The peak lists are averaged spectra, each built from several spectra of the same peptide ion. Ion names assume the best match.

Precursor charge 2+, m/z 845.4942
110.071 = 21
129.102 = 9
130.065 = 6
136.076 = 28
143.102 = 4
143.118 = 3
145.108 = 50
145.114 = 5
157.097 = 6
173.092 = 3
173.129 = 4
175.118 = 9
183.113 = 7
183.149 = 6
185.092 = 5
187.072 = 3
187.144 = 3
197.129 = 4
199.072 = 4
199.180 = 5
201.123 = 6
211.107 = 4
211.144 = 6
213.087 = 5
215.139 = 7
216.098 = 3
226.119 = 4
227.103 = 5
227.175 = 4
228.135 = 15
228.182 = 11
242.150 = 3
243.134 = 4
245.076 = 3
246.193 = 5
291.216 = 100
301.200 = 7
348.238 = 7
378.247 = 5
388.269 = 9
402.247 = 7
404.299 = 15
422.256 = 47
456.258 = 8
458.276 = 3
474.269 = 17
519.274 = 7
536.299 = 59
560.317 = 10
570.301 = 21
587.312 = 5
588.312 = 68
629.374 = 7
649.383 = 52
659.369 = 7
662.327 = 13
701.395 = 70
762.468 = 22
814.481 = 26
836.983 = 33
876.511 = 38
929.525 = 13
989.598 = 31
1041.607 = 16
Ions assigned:
145.108 → intact tag
199.180 → internal-LL-CO
227.175 → internal-LL
228.135 → internal-NL
291.216 → y1+
422.256 → y2+
456.258 → b3-H2O+
474.269 → b3+
519.274 → y3-NH3+
536.299 → y3+
560.317 → a4+
570.301 → b4-H2O+
588.312 → b4+
649.383 → y4+
701.395 → b5+
762.468 → y5+
814.481 → b6+
836.983 → p-NH3++
876.511 → y6+
989.598 → y7+
1041.607 → b8+
Sequences that fit: {"[iTRAQ4plex]-IESNLLNILNMK[iTRAQ4plex]": "99%"}
Elemental formula: C69[13C]6H132N18[15N]2O21S
Explained intensity: 70%
Backbone bonds with an ion: 9 of 11
Residues the ladder does not order: I1-S3

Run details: Taxon: Plasmodium falciparum. Fragmentation used: HCD.